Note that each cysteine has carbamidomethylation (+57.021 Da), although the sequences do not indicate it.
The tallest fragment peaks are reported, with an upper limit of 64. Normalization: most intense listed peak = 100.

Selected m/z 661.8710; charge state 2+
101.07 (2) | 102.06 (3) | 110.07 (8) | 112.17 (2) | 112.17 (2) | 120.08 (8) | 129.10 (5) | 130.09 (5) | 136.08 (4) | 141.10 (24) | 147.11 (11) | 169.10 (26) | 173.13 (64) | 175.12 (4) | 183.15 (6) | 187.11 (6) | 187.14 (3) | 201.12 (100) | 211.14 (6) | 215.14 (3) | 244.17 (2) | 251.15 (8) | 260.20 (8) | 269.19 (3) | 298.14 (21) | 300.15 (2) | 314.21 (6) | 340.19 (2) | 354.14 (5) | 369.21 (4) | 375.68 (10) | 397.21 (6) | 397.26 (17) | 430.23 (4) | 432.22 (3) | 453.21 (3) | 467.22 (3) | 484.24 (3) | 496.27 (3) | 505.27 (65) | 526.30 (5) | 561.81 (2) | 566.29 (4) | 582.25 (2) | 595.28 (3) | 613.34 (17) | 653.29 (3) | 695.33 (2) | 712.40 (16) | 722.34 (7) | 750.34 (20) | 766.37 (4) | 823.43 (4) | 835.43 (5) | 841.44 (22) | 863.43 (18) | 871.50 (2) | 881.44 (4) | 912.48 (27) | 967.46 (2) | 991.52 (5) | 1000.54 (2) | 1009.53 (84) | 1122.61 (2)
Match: SLIPAEVSEHLK - firm, 99%
Share of listed intensity explained: 81% | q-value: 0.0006 | Protein match: Fatty-acid and retinol-binding protein 1 (far-1, P34382) | Residues: 36-47 | Taxon: Caenorhabditis elegans | Measured neutral mass: 1321.727 Da
Identified fragments: 102.06 is imm. E, 110.07 is imm. H, 129.10 is y1-18, 130.09 is y1-17, 141.10 is internal-PA-28, 147.11 is y1, 169.10 is internal-PA, 173.13 is a2, 183.15 is internal-IP-28, 187.11 is internal-VS, 201.12 is b2, 211.14 is internal-IP, 251.15 is internal-HL, 260.20 is y2, 298.14 is internal-PAE, 300.15 is internal-AEV, 314.21 is b3, 354.14 is internal-SEH, 397.21 is internal-PAEV, 397.26 is y3, 453.21 is internal-VSEH, 467.22 is internal-SEHL, 484.24 is internal-PAEVS, 496.27 is y9-18^2, 505.27 is y9^2, 526.30 is y4, 561.81 is y10^2, 613.34 is y5, 712.40 is y6, 823.43 is y7-18, 841.44 is y7, 912.48 is y8, 991.52 is y9-18, 1009.53 is y9, 1122.61 is y10

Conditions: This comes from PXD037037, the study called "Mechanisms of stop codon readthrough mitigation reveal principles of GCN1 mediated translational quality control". Species in the dataset: Caenorhabditis elegans and Homo sapiens. The enzyme used for digestion was trypsin. Precursors were fragmented using HCD; instrument: Q Exactive HF.